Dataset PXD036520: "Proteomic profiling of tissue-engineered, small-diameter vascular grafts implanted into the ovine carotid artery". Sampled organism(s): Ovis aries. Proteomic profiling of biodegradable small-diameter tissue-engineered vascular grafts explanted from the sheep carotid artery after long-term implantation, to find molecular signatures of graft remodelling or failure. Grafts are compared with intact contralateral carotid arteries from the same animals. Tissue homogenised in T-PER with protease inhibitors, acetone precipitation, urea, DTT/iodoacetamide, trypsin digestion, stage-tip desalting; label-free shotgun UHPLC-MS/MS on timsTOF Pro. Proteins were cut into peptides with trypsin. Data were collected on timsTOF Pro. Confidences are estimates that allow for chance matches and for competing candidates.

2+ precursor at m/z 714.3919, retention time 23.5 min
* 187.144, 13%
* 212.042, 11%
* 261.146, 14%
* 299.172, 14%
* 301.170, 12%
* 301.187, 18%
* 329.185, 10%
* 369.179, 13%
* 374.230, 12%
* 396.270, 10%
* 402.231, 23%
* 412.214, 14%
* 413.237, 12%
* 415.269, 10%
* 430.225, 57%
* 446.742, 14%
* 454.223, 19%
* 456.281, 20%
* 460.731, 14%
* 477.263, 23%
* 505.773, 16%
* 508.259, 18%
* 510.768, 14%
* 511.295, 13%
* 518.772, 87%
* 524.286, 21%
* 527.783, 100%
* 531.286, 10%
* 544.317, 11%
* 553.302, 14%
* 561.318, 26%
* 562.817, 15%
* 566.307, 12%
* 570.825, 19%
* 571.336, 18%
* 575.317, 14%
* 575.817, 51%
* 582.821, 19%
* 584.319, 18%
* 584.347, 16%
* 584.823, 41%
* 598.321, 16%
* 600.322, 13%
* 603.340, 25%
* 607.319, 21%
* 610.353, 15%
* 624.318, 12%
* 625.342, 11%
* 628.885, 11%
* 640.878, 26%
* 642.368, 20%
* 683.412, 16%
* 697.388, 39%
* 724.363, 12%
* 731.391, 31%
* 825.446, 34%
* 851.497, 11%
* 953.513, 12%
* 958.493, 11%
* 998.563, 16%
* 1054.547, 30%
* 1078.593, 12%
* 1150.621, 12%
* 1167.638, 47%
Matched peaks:
y2: 261.15
internal AVQ: 299.17
b3: 301.19
internal KAE: 329.19
internal AEPA: 369.18
y3: 374.23
b4-H2O: 412.21
b4: 430.23
internal QTLL: 456.28
b9^2: 477.26
b10-H2O^2: 518.77
internal PAVQQ: 524.29
b10^2: 527.78
b11-H2O^2: 575.32
b11-NH3^2: 575.82
b11^2: 584.32
b6: 598.32
y5: 603.34
b7: 697.39
y6: 731.39
b8: 825.45
b9: 953.51
y9: 998.56
b10: 1054.55
b11-NH3: 1150.62
b11: 1167.64
Candidate peptides: {"TKAEPAVQQTLLE": "99%"}
Modifications: none
Calculated monoisotopic mass: 1426.7668 Da
Measured neutral mass: 1426.769 Da
Cleavage: one end was not made by the enzyme
Residues the ladder does not order: T1-A3, P5-A6, L12-E13